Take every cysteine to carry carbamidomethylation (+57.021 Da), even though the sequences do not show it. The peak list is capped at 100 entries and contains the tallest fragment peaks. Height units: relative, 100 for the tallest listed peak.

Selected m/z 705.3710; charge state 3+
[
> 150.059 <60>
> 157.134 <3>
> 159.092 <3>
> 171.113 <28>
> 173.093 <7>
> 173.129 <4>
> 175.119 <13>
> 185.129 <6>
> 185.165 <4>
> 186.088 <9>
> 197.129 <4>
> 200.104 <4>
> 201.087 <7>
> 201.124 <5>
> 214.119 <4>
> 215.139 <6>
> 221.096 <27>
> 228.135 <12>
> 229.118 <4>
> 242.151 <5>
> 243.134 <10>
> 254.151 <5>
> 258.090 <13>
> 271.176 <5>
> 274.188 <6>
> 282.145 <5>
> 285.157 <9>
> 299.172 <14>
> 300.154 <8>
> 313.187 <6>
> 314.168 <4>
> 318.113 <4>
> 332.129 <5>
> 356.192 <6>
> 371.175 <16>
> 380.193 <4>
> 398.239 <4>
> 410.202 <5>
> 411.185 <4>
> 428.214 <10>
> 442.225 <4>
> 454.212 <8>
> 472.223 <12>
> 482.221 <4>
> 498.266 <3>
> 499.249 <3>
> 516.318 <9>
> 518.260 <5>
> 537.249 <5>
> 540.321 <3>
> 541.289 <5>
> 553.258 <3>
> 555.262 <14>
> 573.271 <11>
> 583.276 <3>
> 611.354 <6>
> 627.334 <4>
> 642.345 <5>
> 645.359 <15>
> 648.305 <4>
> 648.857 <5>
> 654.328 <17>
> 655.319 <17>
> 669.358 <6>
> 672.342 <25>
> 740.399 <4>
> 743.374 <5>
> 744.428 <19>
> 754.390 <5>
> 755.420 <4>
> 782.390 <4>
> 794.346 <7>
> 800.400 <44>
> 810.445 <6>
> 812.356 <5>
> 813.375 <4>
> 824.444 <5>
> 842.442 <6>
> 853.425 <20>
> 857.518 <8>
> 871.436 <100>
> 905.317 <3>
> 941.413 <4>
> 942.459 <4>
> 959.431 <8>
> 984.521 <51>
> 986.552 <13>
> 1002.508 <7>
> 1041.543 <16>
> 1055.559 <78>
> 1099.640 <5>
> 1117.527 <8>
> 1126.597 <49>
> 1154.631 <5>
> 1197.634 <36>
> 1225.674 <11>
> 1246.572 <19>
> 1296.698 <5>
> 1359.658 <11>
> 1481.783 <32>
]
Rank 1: AVPCLTTVQALAAAVQGIEAM, 0.99
Chemical formula: C91H156N24O29S2 | Calculated monoisotopic mass: 2113.0911 Da | Matched intensity: 51% | Cleavages seen: 11 of 20 | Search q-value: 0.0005 | Protein match: Carbamoyl phosphate synthase large chain (carB, A0ABY3ZFN0)
Fragment assignments:
ion	m/z
y1	150.059
y2	221.096
y6	648.305
b2	171.113
b5	541.289
b7	743.374
b8	842.442
b10	1041.543
b11	1154.631
b12	1225.674
b13	1296.698
y3-H2O	332.129
y8-H2O	800.400
y9-H2O	871.436
y10-H2O	942.459
y11-H2O	1055.559
y12-H2O	1126.597
b8-H2O	824.444
int. AAA	214.119
int. AAV	242.151
int. GIE-H2O	282.145
int. VQG	285.157
int. VQA	299.172
int. GIE	300.154
int. QAL	313.187
int. AVQG	356.192
int. PCL	371.175
int. VQGI	398.239
int. QGIE	428.214
int. PCLT	472.223
int. PCLTT	573.271
int. PCLTTV	672.342

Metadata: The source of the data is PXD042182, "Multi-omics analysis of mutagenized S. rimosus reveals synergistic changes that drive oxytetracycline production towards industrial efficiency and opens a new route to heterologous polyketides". The sample was sourced from Streptomyces rimosus subsp. rimosus. Sample details: material: cells. Enzyme used for proteolysis: trypsin. What were the spectra measured on? Q Exactive HF. The peak lists were processed by MaxQuant, which moves fragments of known charge to their 1+ m/z.